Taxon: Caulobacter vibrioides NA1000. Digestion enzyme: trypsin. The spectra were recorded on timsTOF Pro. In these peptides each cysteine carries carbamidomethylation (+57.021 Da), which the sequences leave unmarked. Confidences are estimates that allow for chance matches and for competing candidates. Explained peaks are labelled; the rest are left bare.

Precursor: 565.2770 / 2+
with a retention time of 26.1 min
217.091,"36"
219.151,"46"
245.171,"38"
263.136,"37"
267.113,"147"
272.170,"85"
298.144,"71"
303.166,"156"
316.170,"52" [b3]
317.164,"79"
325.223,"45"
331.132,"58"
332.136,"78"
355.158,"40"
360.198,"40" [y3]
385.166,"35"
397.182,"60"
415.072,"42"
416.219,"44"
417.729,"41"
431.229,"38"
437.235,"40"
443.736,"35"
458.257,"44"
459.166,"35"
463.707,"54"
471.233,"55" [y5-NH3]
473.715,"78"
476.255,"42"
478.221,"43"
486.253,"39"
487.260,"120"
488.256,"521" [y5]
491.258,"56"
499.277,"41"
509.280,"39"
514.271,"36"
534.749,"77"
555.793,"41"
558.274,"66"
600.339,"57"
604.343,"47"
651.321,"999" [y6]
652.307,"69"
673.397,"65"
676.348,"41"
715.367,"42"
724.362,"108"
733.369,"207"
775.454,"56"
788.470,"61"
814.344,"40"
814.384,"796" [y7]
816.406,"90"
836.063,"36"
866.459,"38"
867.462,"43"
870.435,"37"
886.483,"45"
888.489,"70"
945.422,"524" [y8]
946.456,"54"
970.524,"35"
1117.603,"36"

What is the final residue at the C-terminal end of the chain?
R, arginine.

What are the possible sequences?
* AIMYYGAANR: 0.99

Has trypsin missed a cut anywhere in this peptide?
No site was missed.

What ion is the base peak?
Assignment for m/z 651.321: y6, i.e. the last 6 residues (YGAANR), charge 1+.

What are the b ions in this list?
b3.

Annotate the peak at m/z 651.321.
It is y6 at m/z 651.321: the last 6 residues (YGAANR), charge 1+.